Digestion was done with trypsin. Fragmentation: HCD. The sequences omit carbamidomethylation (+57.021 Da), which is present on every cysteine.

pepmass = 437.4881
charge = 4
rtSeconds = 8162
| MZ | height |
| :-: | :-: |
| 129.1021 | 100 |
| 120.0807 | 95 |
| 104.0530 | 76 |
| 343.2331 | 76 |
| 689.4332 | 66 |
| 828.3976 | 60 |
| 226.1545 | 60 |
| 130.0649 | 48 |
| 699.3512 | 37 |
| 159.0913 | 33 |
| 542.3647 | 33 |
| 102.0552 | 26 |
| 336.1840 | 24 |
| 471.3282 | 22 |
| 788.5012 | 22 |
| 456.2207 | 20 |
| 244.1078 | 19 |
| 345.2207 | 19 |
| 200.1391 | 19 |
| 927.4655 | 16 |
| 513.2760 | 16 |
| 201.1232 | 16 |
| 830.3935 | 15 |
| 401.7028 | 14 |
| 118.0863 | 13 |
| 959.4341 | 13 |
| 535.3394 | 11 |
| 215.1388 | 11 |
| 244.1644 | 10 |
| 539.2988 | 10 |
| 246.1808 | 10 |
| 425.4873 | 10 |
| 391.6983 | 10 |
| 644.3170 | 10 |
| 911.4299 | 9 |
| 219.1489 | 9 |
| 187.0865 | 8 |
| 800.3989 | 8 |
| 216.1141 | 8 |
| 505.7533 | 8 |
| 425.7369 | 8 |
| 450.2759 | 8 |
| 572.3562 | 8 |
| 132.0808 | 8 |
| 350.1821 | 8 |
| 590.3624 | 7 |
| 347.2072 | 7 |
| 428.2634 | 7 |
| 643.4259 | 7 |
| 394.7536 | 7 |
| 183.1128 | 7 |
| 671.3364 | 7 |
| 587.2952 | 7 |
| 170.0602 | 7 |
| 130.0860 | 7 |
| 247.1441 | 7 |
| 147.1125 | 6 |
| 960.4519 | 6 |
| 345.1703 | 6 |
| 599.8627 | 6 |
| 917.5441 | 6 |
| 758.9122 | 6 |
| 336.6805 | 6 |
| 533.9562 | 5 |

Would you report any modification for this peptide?
None.

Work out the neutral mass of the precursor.
Taking the proton mass 1.00728 off the m/z and then multiplying by 4 gives 1745.923 Da.

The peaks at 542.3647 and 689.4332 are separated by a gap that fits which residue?
A difference of 147.0685 is observed; it matches phenylalanine (F), residue mass 147.0684.

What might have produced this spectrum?
- MGRLEGWEVFAKPKV 99%

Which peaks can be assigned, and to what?
102.0552 imm E
104.0530 imm M
118.0863 y1
120.0807 imm F
159.0913 imm W
200.1391 internal AK
216.1141 internal GW-CO
219.1489 internal VF-CO
226.1545 internal KP
244.1078 internal GW
246.1808 y2
247.1441 internal VF
343.2331 y3
345.1703 b3
345.2207 y6++
347.2072 internal FAK
394.7536 y7++
471.3282 y4
539.2988 y14+++
542.3647 y5
587.2952 b5
644.3170 b6
689.4332 y6
788.5012 y7
830.3935 b7
917.5441 y8
959.4341 b8

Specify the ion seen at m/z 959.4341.
The ion at m/z 959.4341 is b8, corresponding to the first 8 residues (MGRLEGWE), charge 1+.

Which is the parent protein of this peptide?
NADH dehydrogenase [ubiquinone] 1 alpha subcomplex subunit 11 (NDUFA11, Q86Y39), residues 127 to 141.

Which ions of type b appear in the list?
b3, b5, b6, b7 and b8.